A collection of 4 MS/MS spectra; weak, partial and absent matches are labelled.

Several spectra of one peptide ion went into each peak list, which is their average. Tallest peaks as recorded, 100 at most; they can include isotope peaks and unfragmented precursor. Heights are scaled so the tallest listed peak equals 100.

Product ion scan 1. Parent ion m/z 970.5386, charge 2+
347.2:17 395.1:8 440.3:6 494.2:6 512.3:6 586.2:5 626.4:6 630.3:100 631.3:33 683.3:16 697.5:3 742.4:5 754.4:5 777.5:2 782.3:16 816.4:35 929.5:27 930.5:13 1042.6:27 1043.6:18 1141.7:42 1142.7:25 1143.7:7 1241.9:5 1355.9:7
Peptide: GVDGEQNVVLISVPSVLSK
ID confidence: 0.90
Ion assignments: 347.2 [y_3]; 440.3 [b_5-H2O]; 586.2 [b_6]; 630.3 [y_6]; 631.3 [y_6 isotope]; 683.3 [b_7-NH3]; 742.4 [y_14^2+]; 782.3 [b_8-NH3]; 816.4 [y_8]; 929.5 [y_9]; 930.5 [y_9 isotope]; 1042.6 [y_10]; 1043.6 [y_10 isotope]; 1141.7 [y_11]; 1142.7 [y_11 isotope]

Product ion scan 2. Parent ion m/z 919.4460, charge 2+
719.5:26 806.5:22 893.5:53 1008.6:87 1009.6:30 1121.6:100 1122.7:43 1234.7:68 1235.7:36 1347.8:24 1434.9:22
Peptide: GC(+57.02)DASLLLDSSGSIVSEK
ID confidence: 0.90
Ion assignments: 719.5 [y_7]; 806.5 [y_8]; 893.5 [y_9]; 1008.6 [y_10]; 1009.6 [y_10 isotope]; 1121.6 [y_11]; 1122.7 [y_11 isotope]; 1234.7 [y_12]; 1235.7 [y_12 isotope]; 1347.8 [y_13]; 1434.9 [y_14]

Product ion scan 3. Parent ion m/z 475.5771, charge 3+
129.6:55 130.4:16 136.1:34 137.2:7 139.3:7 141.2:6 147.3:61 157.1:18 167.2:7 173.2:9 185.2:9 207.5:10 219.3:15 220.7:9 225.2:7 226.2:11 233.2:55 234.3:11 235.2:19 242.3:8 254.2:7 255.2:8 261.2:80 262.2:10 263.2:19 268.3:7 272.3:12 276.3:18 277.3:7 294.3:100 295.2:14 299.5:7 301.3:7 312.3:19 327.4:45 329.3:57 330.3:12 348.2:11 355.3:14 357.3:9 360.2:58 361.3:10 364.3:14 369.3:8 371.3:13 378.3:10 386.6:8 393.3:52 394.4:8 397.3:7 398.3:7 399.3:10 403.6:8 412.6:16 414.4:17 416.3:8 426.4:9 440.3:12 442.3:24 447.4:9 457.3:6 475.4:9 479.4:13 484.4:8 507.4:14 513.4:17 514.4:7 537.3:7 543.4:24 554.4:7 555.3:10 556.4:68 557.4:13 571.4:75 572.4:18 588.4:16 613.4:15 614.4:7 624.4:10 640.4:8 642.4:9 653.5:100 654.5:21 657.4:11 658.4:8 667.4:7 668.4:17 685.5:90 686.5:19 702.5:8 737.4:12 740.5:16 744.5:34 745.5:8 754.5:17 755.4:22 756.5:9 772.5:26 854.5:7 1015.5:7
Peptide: GDRIENSPYVFK
ID confidence: 0.99
Ion assignments: 136.1 [immonium Y]; 147.3 [y_1]; 173.2 [b_2]; 276.3 [y_2-H2O]; 294.3 [y_2]; 301.3 [a_3]; 327.4 [y_5^2+]; 329.3 [b_3]; 393.3 [y_3]; 394.4 [y_3 isotope]; 414.4 [a_4]; 426.4 [b_8-H2O^2+]; 442.3 [b_4]; 543.4 [a_5]; 554.4 [b_5-NH3]; 556.4 [y_4]; 557.4 [y_4 isotope]; 571.4 [b_5]; 572.4 [b_5 isotope]; 653.5 [y_5]; 654.5 [y_5 isotope]; 667.4 [b_6-H2O]; 685.5 [b_6]; 686.5 [b_6 isotope]; 740.5 [y_6]; 754.5 [b_7-H2O]; 772.5 [b_7]; 854.5 [y_7]; 1015.5 [b_9-NH3]

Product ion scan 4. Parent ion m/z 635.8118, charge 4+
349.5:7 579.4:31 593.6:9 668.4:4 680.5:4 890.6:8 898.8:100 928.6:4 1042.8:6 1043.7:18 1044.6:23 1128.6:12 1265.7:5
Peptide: GGIPIC(+57.02)FPQFGTHGNLEQHGFAR
ID confidence: 0.60
Other candidates: something unlisted, 0.40
Ion assignments: 593.6 [y_16-H2O^3+]; 898.8 [y_16^2+]; 1128.6 [y_10]; 1265.7 [y_11]

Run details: The sample was obtained from Zea mays. Ion dissociation was performed by HCD. Fragment masses are of low resolution, good to about 0.5 m/z.